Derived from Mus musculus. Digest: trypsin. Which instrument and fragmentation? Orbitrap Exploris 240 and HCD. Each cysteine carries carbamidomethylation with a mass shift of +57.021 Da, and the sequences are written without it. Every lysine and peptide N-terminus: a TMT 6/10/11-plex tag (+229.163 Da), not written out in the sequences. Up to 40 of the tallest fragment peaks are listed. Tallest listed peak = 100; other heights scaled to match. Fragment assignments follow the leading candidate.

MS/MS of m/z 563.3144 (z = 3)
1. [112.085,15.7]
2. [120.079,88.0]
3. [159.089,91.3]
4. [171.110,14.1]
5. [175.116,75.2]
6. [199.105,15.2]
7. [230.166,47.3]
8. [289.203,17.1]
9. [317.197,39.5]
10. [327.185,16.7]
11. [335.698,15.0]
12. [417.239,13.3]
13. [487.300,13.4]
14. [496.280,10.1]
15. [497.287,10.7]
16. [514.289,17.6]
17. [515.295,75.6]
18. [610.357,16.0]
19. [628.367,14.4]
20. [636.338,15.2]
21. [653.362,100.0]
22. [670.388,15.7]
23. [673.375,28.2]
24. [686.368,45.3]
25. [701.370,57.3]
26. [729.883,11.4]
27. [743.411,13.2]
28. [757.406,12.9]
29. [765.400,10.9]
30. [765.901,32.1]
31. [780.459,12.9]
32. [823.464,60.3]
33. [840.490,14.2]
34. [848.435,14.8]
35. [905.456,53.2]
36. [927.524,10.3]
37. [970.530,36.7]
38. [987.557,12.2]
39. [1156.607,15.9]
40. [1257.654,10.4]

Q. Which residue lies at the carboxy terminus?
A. R, arginine.

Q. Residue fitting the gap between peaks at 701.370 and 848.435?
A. That is a gap of 147.065, so it matches phenylalanine (F) (residue mass 147.068).

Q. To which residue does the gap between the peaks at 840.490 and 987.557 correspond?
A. It works out to 147.067, which fits phenylalanine (F) (residue mass 147.068).

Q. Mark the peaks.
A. 112.085 -> R-NH3 immonium | 120.079 -> F immonium | 159.089 -> W immonium | 171.110 -> int. GI | 175.116 -> y1 | 199.105 -> int. PT | 230.166 -> tag ion | 289.203 -> a1 | 317.197 -> b1 | 327.185 -> y5-NH3++ | 335.698 -> y5++ | 417.239 -> y3 | 487.300 -> a3 | 496.280 -> int. PRLE | 497.287 -> b3-H2O | 515.295 -> b3 | 653.362 -> y5-NH3 | 670.388 -> y5 | 673.375 -> a4 | 686.368 -> y11++ | 701.370 -> b4 | 757.406 -> b11++ | 823.464 -> y7-NH3 | 840.490 -> y7 | 848.435 -> b5 | 905.456 -> b6 | 970.530 -> y8-NH3 | 987.557 -> y8 | 1156.607 -> y9-NH3 | 1257.654 -> y10-NH3

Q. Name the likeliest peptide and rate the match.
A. SPTWFGIPRLER
How sure: 99%

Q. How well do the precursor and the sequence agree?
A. The m/z calculates to 563.3209, so the error is -11.5 ppm.

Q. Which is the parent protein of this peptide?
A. General transcription factor II-I (Gtf2i, Q9ESZ8), residues 620 to 631.